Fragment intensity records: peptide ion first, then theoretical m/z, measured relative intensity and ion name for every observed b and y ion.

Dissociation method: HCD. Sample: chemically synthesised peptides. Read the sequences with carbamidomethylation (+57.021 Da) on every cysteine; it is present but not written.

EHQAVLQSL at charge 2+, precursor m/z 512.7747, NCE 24
pic 219.134 intensité 100 <y2>
pic 806.416 intensité 86 <b7>
pic 565.273 intensité 63 <b5>
pic 678.357 intensité 52 <b6>
pic 447.227 intensité 23 <b8²⁺>
pic 132.102 intensité 20 <y1>
pic 403.711 intensité 18 <b7²⁺>
pic 347.193 intensité 16 <y3>
pic 893.448 intensité 15 <b8>
pic 460.277 intensité 14 <y4>
pic 466.204 intensité 11 <b4>
pic 339.682 intensité 8 <b6²⁺>
pic 267.109 intensité 5 <b2>
pic 395.167 intensité 3 <b3>
pic 283.140 intensité 1 <b5²⁺>
pic 110.071 intensité 1 <imm H>

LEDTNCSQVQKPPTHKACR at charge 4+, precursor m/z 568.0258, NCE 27
pic 676.323 intensité 100 <y17³⁺>
pic 243.134 intensité 26 <b2>
pic 483.751 intensité 22 <y8²⁺>
pic 719.337 intensité 22 <y18³⁺>
pic 604.298 intensité 17 <y15³⁺>
pic 637.981 intensité 15 <y16³⁺>
pic 661.362 intensité 15 <y11²⁺>
pic 768.907 intensité 13 <y13²⁺>
pic 611.827 intensité 12 <y10²⁺>
pic 966.494 intensité 10 <y8>
pic 566.284 intensité 9 <y14³⁺>
pic 905.944 intensité 8 <y15²⁺>
pic 848.922 intensité 7 <y14²⁺>
pic 725.391 intensité 6 <y12²⁺>
pic 547.798 intensité 5 <y9²⁺>
pic 534.282 intensité 5 <y4>
pic 869.441 intensité 5 <y7>
pic 512.940 intensité 5 <y13³⁺>
pic 358.161 intensité 5 <b3>

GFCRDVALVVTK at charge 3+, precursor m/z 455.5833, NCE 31
pic 248.160 intensité 100 <y2>
pic 580.826 intensité 75 <y10²⁺>
pic 347.229 intensité 71 <y3>
pic 446.297 intensité 60 <y4>
pic 559.381 intensité 44 <y5>
pic 147.113 intensité 34 <y1>
pic 806.361 intensité 33 <b7>
pic 636.256 intensité 32 <b5>
pic 630.419 intensité 32 <y6>
pic 735.324 intensité 19 <b6>
pic 205.097 intensité 17 <b2>
pic 919.445 intensité 11 <b8>
pic 318.632 intensité 8 <b5²⁺>
pic 500.811 intensité 7 <y9²⁺>
pic 521.229 intensité 6 <b4>
pic 368.166 intensité 5 <b6²⁺>
pic 280.194 intensité 4 <y5²⁺>
pic 223.652 intensité 4 <y4²⁺>
pic 403.684 intensité 3 <b7²⁺>
pic 1018.514 intensité 2 <b9>
pic 729.487 intensité 1 <y7>
pic 261.118 intensité 1 <b4²⁺>
pic 460.226 intensité 1 <b8²⁺>
pic 365.128 intensité 1 <b3>
pic 844.514 intensité 1 <y8>
pic 365.247 intensité 1 <y7²⁺>
pic 315.713 intensité 1 <y6²⁺>

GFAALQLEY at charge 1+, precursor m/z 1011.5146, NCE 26
pic 701.398 intensité 100 <b7>
pic 460.255 intensité 80 <b5>
pic 588.314 intensité 72 <b6>
pic 830.441 intensité 71 <b8>
pic 347.171 intensité 56 <b4>
pic 552.266 intensité 44 <y4>
pic 276.134 intensité 24 <b3>
pic 665.350 intensité 16 <y5>
pic 424.208 intensité 9 <y3>
pic 311.124 intensité 7 <y2>
pic 807.425 intensité 5 <y7>
pic 736.388 intensité 5 <y6>
pic 205.097 intensité 4 <b2>
pic 182.081 intensité 2 <y1>

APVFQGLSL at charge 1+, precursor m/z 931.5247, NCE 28
pic 713.398 intensité 100 <b7>
pic 543.293 intensité 90 <b5>
pic 600.314 intensité 47 <b6>
pic 415.234 intensité 39 <b4>
pic 517.298 intensité 38 <y5>
pic 664.366 intensité 36 <y6>
pic 268.166 intensité 34 <b3>
pic 800.430 intensité 34 <b8>
pic 169.097 intensité 17 <b2>
pic 860.488 intensité 14 <y8>
pic 219.134 intensité 9 <y2>
pic 389.239 intensité 4 <y4>
pic 332.218 intensité 2 <y3>
pic 763.435 intensité 1 <y7>

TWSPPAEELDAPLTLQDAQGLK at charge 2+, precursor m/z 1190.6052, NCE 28
pic 1003.526 intensité 100 <y19²⁺>
pic 1183.668 intensité 22 <y11>
pic 1254.705 intensité 11 <y12>
pic 1369.732 intensité 8 <y13>
pic 1047.042 intensité 6 <y20²⁺>
pic 1611.859 intensité 6 <y15>
pic 1482.816 intensité 5 <y14>
pic 973.531 intensité 5 <y9>
pic 516.314 intensité 4 <y5>
pic 759.400 intensité 3 <y7>
pic 1197.542 intensité 3 <b11>
pic 872.484 intensité 3 <y8>
pic 317.218 intensité 3 <y3>
pic 954.999 intensité 3 <y18²⁺>
pic 1908.991 intensité 3 <y18>
pic 288.134 intensité 3 <b2>
pic 631.341 intensité 2 <y6>
pic 769.352 intensité 2 <b7>
pic 1740.901 intensité 2 <y16>
pic 445.277 intensité 1 <y4>
pic 1011.478 intensité 1 <b9>

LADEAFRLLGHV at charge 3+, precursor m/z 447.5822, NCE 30
pic 578.809 intensité 100 <y10²⁺>
pic 614.328 intensité 92 <y11²⁺>
pic 255.145 intensité 34 <y2>
pic 521.296 intensité 34 <y9²⁺>
pic 312.167 intensité 34 <y3>
pic 185.128 intensité 29 <b2>
pic 118.086 intensité 24 <y1>
pic 456.774 intensité 19 <y8²⁺>
pic 841.504 intensité 18 <y7>
pic 912.541 intensité 15 <y8>

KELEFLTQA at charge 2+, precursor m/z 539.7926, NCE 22
pic 760.424 intensité 100 <b6>
pic 861.472 intensité 63 <b7>
pic 218.114 intensité 51 <y2>
pic 319.161 intensité 44 <y3>
pic 647.340 intensité 40 <b5>
pic 431.239 intensité 36 <b7²⁺>
pic 500.271 intensité 28 <b4>
pic 495.269 intensité 20 <b8²⁺>
pic 432.245 intensité 15 <y4>
pic 579.314 intensité 13 <y5>
pic 380.716 intensité 12 <b6²⁺>
pic 371.229 intensité 12 <b3>
pic 989.530 intensité 9 <b8>
pic 708.356 intensité 4 <y6>
pic 258.145 intensité 2 <b2>
pic 821.440 intensité 2 <y7>
pic 324.174 intensité 1 <b5²⁺>
pic 950.483 intensité 1 <y8>